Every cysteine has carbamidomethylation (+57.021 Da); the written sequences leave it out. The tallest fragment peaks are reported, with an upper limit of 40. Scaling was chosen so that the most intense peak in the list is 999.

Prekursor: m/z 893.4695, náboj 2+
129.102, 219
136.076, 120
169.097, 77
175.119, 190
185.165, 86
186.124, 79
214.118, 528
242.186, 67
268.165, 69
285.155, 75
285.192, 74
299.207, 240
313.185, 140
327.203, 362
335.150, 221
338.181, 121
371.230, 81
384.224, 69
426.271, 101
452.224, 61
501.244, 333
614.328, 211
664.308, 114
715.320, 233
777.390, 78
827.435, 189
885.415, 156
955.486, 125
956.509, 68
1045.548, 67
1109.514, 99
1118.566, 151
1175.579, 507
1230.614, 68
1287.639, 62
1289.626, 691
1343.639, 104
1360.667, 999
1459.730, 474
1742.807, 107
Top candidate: GGVIVANGYQNVIYYR
Est. probability: 0.99
Modified residues: none; Calculated mass: 1784.9210 Da; Precursor error: +1.9 ppm; Explained intensity: 70%; Bonds covered: 11 of 15; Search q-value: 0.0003; Protein's organism: Nematostella vectensis
Matched peaks: 136.08 is imm. Y, 175.12 is y1+, 186.12 is a3+, 214.12 is b3+, 285.16 is VAN internal, 299.21 is a4+, 327.20 is b4+, 338.18 is y2+, 426.27 is b5+, 501.24 is y3+, 614.33 is y4+, 827.44 is y6+, 1118.57 is y8+, 1175.58 is y9+, 1289.63 is y10+, 1343.64 is y11-NH3+, 1360.67 is y11+, 1459.73 is y12+

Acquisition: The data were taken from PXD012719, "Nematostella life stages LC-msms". The analysed material came from Nematostella vectensis. Protein digestion was performed with trypsin. Recorded on Q Exactive. The peak lists were processed by MaxQuant, which moves fragments of known charge to their 1+ m/z.